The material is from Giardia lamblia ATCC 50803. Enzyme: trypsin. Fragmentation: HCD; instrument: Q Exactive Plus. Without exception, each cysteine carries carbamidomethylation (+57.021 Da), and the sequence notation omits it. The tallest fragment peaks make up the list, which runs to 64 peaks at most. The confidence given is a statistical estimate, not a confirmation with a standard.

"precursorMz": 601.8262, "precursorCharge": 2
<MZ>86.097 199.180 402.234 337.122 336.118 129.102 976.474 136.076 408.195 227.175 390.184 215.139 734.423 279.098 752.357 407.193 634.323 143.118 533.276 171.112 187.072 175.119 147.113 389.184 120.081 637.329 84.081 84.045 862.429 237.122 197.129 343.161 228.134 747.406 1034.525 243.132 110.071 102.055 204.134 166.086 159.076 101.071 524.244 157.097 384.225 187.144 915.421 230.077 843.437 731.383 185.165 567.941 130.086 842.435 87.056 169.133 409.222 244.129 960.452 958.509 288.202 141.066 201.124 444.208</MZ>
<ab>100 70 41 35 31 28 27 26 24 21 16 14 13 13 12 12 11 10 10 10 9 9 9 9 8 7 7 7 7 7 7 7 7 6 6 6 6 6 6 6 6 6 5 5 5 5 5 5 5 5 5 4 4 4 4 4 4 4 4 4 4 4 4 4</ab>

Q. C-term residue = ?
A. It is lysine (K).

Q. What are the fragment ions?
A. 84.081 = Imm-K-NH3 | 86.097 = Imm-L/I | 87.056 = Imm-N | 129.102 = y1-H2O | 130.086 = y1-NH3 | 141.066 = int. TG-H2O | 147.113 = y1 | 159.076 = int. TG | 187.144 = int. LT-CO | 197.129 = int. LT-H2O | 199.180 = a2 | 204.134 = y2 | 215.139 = int. LT | 227.175 = b2 | 228.134 = int. IN | 230.077 = int. ND | 343.161 = int. IND | 384.225 = y4-H2O | 402.234 = y4 | 444.208 = int. NDLT | 533.276 = y5 | 634.323 = y6 | 747.406 = y7 | 862.429 = y8 | 976.474 = y9

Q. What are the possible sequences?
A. LINDLTMPTGK
Estimated confidence: 0.99

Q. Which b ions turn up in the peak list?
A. b2.

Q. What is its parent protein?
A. Dynamin (GL50803_0014373, E2RU04, Giardia intestinalis), residues 477 to 487.

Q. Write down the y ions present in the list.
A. y1, y2, y4, y5, y6, y7, y8 and y9.

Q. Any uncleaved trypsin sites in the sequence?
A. None present.